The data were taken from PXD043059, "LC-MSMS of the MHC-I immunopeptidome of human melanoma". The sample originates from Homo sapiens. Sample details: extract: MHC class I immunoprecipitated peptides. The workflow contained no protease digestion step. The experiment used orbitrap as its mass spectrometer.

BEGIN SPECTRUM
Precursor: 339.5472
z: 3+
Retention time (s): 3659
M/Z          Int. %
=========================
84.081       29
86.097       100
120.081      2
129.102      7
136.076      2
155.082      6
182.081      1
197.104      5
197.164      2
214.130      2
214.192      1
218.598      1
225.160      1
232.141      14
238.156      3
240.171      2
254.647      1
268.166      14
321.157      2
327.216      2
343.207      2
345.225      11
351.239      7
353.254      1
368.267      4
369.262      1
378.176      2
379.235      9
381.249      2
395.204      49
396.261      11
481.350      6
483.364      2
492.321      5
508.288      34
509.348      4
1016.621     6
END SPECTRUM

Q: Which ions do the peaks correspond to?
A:
y(2) +GR	232.14
y(3) +Y	395.20
y(4) +I	508.29
y(4)^2	254.65
b(3) +GLP	268.17
b(4) +I	381.25
b(5) +K	509.35
y(2)-H2O	214.13
y(3)-NH3	378.18
b(5)-NH3	492.32
a(3)	240.17
a(4)	353.25
a(5)	481.35
precursor	1016.62
immonium K-NH3	84.08
immonium L/I	86.10
immonium Y	136.08

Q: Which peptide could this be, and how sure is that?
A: GLPIKIYGR
How sure: confident, 98%
Alternative assignments: none in contention

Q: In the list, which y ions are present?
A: y2, y3 and y4.